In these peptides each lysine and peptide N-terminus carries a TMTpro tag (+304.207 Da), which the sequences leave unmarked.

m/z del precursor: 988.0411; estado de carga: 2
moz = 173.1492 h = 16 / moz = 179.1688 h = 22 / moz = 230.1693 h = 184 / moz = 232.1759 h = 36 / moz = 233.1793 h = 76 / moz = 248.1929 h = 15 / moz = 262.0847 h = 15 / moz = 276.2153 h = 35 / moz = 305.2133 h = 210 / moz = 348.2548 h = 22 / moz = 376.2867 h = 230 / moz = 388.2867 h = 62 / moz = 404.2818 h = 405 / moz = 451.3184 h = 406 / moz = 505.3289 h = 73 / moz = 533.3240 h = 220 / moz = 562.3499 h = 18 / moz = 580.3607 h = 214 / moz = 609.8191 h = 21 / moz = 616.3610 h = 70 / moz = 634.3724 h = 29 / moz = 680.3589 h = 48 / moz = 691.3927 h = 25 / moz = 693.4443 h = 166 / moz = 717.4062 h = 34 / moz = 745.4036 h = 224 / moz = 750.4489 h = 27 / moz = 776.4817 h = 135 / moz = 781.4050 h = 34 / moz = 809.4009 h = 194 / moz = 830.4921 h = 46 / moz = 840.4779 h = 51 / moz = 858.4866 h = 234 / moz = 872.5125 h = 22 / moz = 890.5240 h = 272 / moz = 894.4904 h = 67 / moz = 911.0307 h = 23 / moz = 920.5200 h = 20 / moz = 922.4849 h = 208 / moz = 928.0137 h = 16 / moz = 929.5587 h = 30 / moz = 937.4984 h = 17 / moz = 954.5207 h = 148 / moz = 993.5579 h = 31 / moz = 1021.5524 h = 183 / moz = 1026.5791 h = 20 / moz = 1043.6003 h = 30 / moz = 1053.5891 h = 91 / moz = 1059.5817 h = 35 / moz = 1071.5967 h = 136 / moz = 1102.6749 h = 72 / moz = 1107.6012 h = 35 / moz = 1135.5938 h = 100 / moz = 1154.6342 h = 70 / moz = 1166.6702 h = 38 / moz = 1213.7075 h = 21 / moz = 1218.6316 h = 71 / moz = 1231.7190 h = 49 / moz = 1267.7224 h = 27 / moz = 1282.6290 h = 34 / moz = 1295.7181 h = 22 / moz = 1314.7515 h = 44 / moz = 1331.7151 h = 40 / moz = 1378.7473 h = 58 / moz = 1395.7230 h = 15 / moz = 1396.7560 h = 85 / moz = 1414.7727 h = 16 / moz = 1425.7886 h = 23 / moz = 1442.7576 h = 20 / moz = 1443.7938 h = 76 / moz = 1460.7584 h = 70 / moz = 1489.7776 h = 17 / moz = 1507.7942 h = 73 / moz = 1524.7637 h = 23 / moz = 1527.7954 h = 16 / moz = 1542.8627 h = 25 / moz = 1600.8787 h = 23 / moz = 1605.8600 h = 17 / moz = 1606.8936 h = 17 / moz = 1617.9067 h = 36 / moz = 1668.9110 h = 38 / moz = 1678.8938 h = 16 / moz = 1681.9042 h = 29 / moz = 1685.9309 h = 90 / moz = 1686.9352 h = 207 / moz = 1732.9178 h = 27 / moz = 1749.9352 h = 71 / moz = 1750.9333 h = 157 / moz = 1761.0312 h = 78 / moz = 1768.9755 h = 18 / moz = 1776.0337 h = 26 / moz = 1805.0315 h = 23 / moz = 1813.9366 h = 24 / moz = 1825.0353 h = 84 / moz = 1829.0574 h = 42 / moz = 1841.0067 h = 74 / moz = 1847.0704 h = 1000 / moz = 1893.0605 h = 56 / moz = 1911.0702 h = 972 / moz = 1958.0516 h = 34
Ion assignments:
  305.2133 tag ion
  376.2867 a1
  404.2818 b1
  451.3184 y1
  505.3289 a2
  533.3240 b2
  562.3499 y2-H2O
  580.3607 y2
  616.3610 b3-CH4SO
  680.3589 b3
  693.4443 y3
  745.4036 b4-CH4SO
  776.4817 y4-CH4SO
  781.4050 a4
  809.4009 b4
  840.4779 y4
  858.4866 b5-CH4SO
  890.5240 y5-CH4SO
  894.4904 a5
  922.4849 b5
  937.4984 y5-NH3
  954.5207 y5
  993.5579 a6
  1021.5524 b6
  1053.5891 y6
  1071.5967 b7-CH4SO
  1102.6749 y7-CH4SO
  1107.6012 a7
  1135.5938 b7
  1166.6702 y7
  1218.6316 b8-CH4SO
  1231.7190 y8-CH4SO
  1282.6290 b8
  1295.7181 y8
  1331.7151 b9-CH4SO
  1378.7473 y9-CH4SO
  1395.7230 b9
  1442.7576 y9
  1460.7584 b10-CH4SO
  1507.7942 y10-CH4SO
  1524.7637 b10
Proposed sequence: VEM(ox)EIVNM(ox)LEK (prob. 99%)
PTMs: oxidation on M3 and oxidation on M8
Share of listed intensity explained: 52%
Taxon: Mus musculus
Measured neutral mass: 1974.068 Da
Residues whose order the peaks leave open: none

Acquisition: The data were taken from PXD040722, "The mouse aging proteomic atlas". The biological source of the sample is Mus musculus. Experimental condition: strain: C57BL/6J; genotype: wild type; mixed in run: ages 6, 15, 24 and 30 months. Cleaved with trypsin. The peptides were measured on Orbitrap Fusion Lumos.